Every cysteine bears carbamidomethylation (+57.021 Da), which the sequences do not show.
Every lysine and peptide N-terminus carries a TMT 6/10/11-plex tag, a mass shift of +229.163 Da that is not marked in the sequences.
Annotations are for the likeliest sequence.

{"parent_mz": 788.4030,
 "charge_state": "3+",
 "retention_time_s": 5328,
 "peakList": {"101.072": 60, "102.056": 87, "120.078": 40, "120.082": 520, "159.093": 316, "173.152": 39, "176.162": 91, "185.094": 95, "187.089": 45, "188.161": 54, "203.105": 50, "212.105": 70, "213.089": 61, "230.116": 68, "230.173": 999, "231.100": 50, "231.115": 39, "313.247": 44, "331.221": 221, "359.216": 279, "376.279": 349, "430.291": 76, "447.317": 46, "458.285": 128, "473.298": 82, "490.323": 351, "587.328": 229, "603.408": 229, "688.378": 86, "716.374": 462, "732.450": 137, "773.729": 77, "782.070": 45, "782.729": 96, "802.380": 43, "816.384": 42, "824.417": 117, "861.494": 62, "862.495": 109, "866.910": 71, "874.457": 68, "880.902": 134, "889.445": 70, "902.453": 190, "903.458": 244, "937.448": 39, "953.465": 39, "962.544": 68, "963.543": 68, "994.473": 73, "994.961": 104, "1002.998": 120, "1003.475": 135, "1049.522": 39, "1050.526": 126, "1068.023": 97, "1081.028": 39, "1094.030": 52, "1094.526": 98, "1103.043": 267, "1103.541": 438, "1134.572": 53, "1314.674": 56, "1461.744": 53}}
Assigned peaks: -
Proposed peptides: no confident match

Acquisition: Protease: trypsin. Which instrument and fragmentation? Q Exactive and HCD.